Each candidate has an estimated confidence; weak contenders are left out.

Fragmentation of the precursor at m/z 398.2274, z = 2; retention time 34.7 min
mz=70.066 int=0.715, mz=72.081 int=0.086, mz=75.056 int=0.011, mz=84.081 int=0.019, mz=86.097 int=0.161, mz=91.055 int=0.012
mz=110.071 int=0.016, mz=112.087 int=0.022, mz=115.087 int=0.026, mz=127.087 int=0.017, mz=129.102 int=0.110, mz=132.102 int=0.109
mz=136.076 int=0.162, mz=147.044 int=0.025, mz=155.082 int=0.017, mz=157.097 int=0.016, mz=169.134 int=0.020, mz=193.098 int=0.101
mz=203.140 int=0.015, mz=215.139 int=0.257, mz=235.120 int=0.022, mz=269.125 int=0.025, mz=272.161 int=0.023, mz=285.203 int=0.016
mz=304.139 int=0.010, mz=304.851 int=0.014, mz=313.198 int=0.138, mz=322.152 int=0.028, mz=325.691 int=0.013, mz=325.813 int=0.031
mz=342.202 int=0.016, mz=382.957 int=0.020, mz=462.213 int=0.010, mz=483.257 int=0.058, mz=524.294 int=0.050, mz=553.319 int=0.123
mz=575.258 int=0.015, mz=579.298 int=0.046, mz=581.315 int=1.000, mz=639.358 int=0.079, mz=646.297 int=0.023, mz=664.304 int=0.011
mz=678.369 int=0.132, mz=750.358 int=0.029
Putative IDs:
#1 GVRPGGGPV 0.99
Chemical formula: C34H58N12O10 | Monoisotopic mass: 794.4399 Da | Mass error: +0.5 ppm | Share of listed intensity explained: 75% | Bonds covered: 5 of 8 | Protein match: Immunoglobulin superfamily member 8 (IGSF8, Q969P0) | Precursor neutral mass: 794.440 Da
Peaks accounted for: 70.066: imm. P, 72.081: imm. V, 112.087: imm. R-NH3, 127.087: int(PG-CO), 129.102: a2, 155.082: int(PG), 157.097: b2, 215.139: y2, 269.125: int(PGGG), 272.161: y3, 285.203: a3, 313.198: b3, 483.257: y6, 524.294: b6, 553.319: a7, 581.315: b7, 639.358: y7, 678.369: b8

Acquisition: Species: Homo sapiens. Sample details: extract: MHC class I immunoprecipitated peptides. Digestion enzyme: none used. The instrument used was orbitrap.